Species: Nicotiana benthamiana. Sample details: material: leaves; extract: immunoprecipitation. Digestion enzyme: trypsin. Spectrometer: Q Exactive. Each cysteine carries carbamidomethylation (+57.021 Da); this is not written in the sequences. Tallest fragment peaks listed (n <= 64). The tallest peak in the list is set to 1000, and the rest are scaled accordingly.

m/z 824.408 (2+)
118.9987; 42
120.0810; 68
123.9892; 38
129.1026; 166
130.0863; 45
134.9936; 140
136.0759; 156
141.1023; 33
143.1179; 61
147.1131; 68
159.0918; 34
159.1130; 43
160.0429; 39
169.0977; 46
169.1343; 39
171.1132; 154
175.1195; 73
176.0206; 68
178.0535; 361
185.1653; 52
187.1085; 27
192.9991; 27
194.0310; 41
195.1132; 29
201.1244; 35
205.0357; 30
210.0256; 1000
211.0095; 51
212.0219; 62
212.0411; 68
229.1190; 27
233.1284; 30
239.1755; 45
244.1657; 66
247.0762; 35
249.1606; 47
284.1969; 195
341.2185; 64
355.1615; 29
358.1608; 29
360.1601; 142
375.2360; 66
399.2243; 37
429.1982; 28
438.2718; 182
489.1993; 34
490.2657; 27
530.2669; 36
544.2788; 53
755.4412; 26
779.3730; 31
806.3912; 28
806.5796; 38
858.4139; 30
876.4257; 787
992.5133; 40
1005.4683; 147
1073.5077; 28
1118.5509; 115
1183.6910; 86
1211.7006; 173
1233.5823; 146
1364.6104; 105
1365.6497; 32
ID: AVLMDLEPGTMDSIR
Conf.: medium, 70%
Runners-up: AVLMDLEPGTMDSLR (very low, 30%)
Mass alone cannot separate the I and L versions.
Assignments under the best match:
175.12  y_1
375.24  y_3
490.27  y_4
779.37  y_7
876.43  y_8
1005.47  y_9
1118.55  y_10
1233.58  y_11
1364.61  y_12
171.11  b_2
284.20  b_3
530.27  b_5
858.41  y_8-H2O
143.12  a_2
358.16  DLE internal
360.16  LMD internal
489.20  MDLE internal